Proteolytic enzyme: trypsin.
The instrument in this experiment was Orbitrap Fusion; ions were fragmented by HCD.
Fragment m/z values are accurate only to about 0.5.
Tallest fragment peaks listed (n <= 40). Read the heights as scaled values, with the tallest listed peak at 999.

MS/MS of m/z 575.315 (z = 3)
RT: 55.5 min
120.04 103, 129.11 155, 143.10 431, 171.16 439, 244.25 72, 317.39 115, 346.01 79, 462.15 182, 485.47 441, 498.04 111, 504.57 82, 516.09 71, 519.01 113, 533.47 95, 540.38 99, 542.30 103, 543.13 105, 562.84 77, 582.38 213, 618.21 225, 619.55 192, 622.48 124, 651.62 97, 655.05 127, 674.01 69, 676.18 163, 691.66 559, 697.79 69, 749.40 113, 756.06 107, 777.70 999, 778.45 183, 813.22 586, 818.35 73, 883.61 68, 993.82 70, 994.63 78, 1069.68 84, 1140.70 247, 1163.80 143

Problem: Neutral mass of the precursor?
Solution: Taking the proton mass 1.00728 off the m/z and then multiplying by 3 gives 1722.923 Da.

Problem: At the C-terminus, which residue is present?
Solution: Lysine, symbol K.

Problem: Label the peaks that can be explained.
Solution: [(777.70, "y15^2+"), (813.22, "y16^2+"), (691.66, "y13^2+"), (485.47, "y5"), (171.16, "b2"), (143.10, "a2"), (618.21, "y12^2+ or b7"), (582.38, "y11^2+"), (129.11, "y1-H2O"), (1163.80, "y11"), (622.48, "y6"), (317.39, "y3"), (519.01, "y15^3+"), (749.40, "y14^2+"), (120.04, "imm F"), (533.47, "a6"), (993.82, "y9")]

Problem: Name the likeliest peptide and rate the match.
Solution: VAGDFAGIGKWHPAIGK
Estimated probability: 99%

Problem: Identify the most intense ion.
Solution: The annotation at m/z 777.70 is y15^2+, which stands for the last 15 residues (GDFAGIGKWHPAIGK), charge 2+.